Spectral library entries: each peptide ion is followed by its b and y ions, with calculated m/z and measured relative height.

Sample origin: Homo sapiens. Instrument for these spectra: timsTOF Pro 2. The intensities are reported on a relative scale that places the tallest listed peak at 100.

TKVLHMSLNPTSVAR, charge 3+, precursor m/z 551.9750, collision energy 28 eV
246.156,54% <y2>; 315.682,24% <y6^2>; 329.218,80% <b3>; 345.224,23% <y3>; 372.704,12% <y7^2>; 399.221,68% <b7^2>; 432.257,71% <y4>; 455.763,47% <b8^2>
472.762,11% <y9^2>; 512.784,51% <b9^2>; 533.304,11% <y5>; 579.361,48% <b5>; 606.811,24% <y11^2>; 611.834,52% <b11^2>; 630.357,100% <y6>; 663.353,72% <y12^2>
704.884,27% <b13^2>; 710.402,11% <b6>; 712.888,48% <y13^2>; 744.400,23% <y7>; 797.434,12% <b7>; 857.484,11% <y8>; 910.518,22% <b8>; 944.516,16% <y9>
1024.561,65% <b9>; 1075.556,12% <y10>; 1212.615,13% <y11>

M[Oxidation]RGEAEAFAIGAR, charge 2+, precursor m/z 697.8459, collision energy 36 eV
303.178,70% <y3>; 304.144,42% <b2>; 490.208,26% <b4>; 561.245,53% <b5>; 634.367,14% <y6>; 690.288,12% <b6>; 705.404,70% <y7>; 761.325,28% <b7>
834.447,12% <y8>; 905.484,46% <y9>; 908.393,12% <b8>; 1034.526,100% <y10>; 1091.548,41% <y11>; 1220.573,33% <b12>

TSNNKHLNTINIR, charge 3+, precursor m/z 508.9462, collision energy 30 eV
402.246,95% <y3>; 417.173,83% <b4>; 490.785,43% <y8^2>; 515.330,19% <y4>; 545.268,19% <b5>; 554.833,100% <y9^2>; 616.378,54% <y5>; 730.421,33% <y6>
843.505,97% <y7>; 980.564,17% <y8>

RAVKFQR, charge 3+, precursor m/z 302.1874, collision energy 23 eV
228.146,100% <b2>; 303.178,58% <y2>; 327.214,35% <b3>; 450.246,69% <y3>; 455.309,25% <b4>; 578.341,47% <y4>